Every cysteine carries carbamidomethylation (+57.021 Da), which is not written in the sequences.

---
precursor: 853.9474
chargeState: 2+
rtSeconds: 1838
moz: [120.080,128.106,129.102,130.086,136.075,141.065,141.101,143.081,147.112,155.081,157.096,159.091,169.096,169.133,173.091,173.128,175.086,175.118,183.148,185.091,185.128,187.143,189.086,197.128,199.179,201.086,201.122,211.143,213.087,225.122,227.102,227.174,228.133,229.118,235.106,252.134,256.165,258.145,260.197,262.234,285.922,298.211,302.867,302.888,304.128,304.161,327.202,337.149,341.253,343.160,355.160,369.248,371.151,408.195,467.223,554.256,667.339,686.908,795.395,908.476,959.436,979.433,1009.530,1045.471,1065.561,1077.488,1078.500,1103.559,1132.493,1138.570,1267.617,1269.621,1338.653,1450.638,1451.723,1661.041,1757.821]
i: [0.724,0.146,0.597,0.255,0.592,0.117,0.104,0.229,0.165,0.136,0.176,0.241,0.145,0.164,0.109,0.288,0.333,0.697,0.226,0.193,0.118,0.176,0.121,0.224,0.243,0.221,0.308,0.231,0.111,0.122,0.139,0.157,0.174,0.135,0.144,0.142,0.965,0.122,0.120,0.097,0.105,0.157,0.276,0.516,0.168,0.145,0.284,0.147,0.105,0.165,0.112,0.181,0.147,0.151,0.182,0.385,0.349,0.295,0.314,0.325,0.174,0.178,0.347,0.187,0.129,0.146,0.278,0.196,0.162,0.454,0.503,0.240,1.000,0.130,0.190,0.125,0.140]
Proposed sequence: AALIAEETLQLSYER
Certainty: 99%
Not ruled out: none
Modified residues: none | Cleavages seen: 13 of 14
Ions assigned:
imm(Y): 136.08
b2: 143.08
y1: 175.12
b3: 256.17
internal ALI: 298.21
y2: 304.16
a4: 341.25
b4: 369.25
y3: 467.22
y4: 554.26
y5: 667.34
y6: 795.40
y7: 908.48
y8: 1009.53
y9: 1138.57
y10: 1267.62
y11: 1338.65
y12: 1451.72

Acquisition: Species of origin: Mus musculus. Sample details: genotype: wild type; treatment: anti-MCCA antibody pull-down. Peptides were produced with trypsin as the protease. Fragmentation by HCD; spectra measured on Q Exactive.